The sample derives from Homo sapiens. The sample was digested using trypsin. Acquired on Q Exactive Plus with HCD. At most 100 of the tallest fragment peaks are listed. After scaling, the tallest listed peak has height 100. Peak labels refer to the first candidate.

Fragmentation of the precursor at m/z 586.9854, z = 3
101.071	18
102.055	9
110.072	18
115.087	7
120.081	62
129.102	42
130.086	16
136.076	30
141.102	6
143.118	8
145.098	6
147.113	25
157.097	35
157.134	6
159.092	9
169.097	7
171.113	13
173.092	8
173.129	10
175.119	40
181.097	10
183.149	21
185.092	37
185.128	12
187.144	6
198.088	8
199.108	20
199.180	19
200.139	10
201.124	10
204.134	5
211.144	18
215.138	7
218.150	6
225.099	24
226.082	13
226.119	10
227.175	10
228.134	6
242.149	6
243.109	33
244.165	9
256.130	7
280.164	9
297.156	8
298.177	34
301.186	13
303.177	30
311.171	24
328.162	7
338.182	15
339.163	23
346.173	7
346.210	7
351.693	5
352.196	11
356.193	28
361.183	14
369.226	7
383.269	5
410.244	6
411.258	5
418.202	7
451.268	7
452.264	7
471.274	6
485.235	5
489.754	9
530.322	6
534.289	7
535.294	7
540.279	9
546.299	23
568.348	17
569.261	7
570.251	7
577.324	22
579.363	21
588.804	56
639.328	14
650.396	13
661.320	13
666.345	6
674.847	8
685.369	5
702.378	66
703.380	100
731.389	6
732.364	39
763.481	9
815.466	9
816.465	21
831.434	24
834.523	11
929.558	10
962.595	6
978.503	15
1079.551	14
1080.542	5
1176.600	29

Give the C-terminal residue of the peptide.
The residue is arginine (R).

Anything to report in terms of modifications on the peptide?
No modification to report.

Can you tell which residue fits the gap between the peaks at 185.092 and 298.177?
Gap 113.085: leucine or isoleucine (L/I), residue mass 113.084.

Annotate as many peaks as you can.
{"y1 +R": 175.12, "y3 +GA": 303.18, "y4 +D": 418.20, "y5 +K": 546.30, "y6 +D": 661.32, "y7 +A": 732.36, "y8 +V": 831.43, "y9 +F": 978.50, "y9++": 489.75, "y10 +T": 1079.55, "y10++": 540.28, "y11 +P": 1176.60, "y11++": 588.80, "y12++ +T": 639.33, "y13++ +A": 674.85, "y14++ +I": 731.39, "b2 +SP": 185.09, "b3 +L": 298.18, "b4 +I": 411.26, "b3-H2O": 280.16, "a2": 157.10, "int PTF": 346.17, "immonium F": 120.08}

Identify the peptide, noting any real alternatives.
- SPLIATPTFVADKDGAR, 99%

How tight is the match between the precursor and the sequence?
From the calculated m/z, 586.9843, an error of +1.8 ppm follows.